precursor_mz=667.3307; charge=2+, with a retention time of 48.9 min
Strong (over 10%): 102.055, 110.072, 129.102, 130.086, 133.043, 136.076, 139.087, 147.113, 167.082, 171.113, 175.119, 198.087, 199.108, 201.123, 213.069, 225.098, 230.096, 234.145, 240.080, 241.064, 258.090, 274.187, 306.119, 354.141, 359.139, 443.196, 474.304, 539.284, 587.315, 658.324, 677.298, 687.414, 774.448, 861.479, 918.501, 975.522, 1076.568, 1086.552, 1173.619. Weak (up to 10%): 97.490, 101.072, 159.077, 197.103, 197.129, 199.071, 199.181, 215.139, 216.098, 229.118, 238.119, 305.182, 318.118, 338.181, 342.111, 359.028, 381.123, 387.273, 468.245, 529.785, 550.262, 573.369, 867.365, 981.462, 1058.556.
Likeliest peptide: C[Carbamidomethyl]PTGGSSNVSIVR
Posterior probability: 99%
Theoretical neutral mass: 1332.6456 Da
Backbone bonds with an ion: 12 of 12
Neutral mass: 1332.647 Da
Assignments: 175.119 y1; 274.187 y2; 387.273 y3; 474.304 y4; 573.369 y5; 687.414 y6; 774.448 y7; 861.479 y8; 918.501 y9; 975.522 y10; 1076.568 y11; 1173.619 y12; 587.315 y12^2; 258.090 b2; 359.139 b3; 1058.556 y11-H2O; 529.785 y11-H2O^2; 240.080 b2-H2O; 133.043 a1; 230.096 a2; 658.324 parent-H2O^2; 159.077 TG internal; 171.113 PT-CO internal; 198.087 TGG-H2O internal; 199.108 PT internal; 201.123 SI internal; 216.098 TGG internal

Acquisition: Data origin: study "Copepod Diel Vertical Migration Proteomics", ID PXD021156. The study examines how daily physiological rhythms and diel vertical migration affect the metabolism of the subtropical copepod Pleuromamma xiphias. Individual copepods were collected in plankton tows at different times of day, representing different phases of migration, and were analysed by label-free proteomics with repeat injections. Sample conditions: organism: Pleuromamma xiphias; material: whole body (single copepod); setting: open ocean, subtropical Atlantic, plankton tow. The proteins were cleaved with trypsin. Instrument: Q Exactive; fragmentation: HCD.